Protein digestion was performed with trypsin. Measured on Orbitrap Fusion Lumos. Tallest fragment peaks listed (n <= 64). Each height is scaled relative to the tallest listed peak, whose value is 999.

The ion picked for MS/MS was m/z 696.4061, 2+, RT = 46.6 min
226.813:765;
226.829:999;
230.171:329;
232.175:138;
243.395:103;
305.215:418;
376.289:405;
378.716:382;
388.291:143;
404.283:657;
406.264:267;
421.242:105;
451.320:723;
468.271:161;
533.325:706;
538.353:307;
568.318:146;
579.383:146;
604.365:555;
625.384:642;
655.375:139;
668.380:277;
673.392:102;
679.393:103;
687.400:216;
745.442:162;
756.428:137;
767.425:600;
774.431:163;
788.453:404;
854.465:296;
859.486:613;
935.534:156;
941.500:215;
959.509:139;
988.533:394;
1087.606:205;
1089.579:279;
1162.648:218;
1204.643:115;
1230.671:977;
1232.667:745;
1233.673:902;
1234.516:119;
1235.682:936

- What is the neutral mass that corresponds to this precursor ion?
  1390.798 Da = 2 × (m/z − 1.00728).

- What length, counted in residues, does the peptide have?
  7 residues in total.

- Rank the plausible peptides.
  [+304.2071]-VEAYSSK[+304.2071]
Conf.: 99%

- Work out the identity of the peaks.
  whole tag = 305.215, a1 = 376.289, b1 = 404.283, y5-H2O++ = 421.242, y1 = 451.320, b2 = 533.325, y2 = 538.353, b3 = 604.365, y3 = 625.384, precursor-H2O++ = 687.400, b4 = 767.425, y4 = 788.453, b5 = 854.465, y5 = 859.486, b6 = 941.500, y6 = 988.533

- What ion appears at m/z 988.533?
  m/z 988.533: y6, the last 6 residues (EAYSSK), charge 1+.

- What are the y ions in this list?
  y1, y2, y3, y4, y5 and y6.

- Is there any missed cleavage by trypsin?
  Zero.